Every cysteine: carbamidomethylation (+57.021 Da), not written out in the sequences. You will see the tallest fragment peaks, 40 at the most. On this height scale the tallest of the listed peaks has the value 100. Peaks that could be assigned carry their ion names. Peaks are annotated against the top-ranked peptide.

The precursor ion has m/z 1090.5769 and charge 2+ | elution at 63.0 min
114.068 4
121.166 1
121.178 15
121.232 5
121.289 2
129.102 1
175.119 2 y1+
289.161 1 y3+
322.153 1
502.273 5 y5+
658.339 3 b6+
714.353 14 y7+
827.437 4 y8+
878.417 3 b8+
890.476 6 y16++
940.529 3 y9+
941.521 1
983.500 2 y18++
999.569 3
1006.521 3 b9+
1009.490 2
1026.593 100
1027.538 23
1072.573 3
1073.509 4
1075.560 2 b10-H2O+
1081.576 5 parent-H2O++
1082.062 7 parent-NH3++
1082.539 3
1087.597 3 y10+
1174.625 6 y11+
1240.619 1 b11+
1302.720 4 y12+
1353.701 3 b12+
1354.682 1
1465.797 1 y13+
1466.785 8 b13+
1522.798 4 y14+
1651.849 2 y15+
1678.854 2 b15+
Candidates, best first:
1. ITADKEGYKSFIIPDNVGGR	90%
Mods: none
Monoisotopic mass: 2179.1273 Da
Matched intensity: 35%
Bonds covered: 14 of 19
Protein: Glucose-6-phosphate isomerase (pgi, A0A6N2VQ30)
Taxon: Bacteroides intestinalis
Neutral mass: 2179.139 Da

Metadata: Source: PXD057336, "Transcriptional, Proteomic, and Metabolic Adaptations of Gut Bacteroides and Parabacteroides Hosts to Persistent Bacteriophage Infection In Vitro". Cleavage enzyme: trypsin. The mass spectrometer used was Orbitrap Exploris 480, with HCD as the fragmentation method.